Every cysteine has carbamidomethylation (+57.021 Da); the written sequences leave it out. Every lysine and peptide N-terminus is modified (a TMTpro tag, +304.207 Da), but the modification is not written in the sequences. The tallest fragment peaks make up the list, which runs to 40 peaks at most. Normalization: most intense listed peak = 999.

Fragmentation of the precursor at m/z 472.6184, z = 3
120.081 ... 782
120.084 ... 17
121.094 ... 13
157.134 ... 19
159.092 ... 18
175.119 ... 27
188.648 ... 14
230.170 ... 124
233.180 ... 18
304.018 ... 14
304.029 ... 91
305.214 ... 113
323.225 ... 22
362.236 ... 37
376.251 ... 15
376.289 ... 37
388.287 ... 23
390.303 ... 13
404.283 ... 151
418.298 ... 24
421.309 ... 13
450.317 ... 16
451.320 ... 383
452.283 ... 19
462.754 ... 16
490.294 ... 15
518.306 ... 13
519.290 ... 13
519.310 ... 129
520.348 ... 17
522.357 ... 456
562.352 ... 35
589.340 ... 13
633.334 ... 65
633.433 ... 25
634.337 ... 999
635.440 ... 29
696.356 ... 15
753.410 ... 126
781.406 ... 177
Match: VDDFLAK (confident)
Calculated mass: 1414.8317 Da; Precursor mass error: +1.2 ppm; Bond coverage: 6 of 6
Labelled peaks: Imm-F 120.081, cleaved tag 305.214, a1 376.289, b1 404.283, y1 451.320, b2 519.310, y2 522.357, b3 634.337, y3 635.440, a4 753.410, b4 781.406

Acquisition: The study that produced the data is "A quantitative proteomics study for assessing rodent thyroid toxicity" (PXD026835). Species sampled: Rattus norvegicus. The peptides come from proteins digested with trypsin. The measurements used Q Exactive HF as the mass spectrometer and HCD for fragmentation.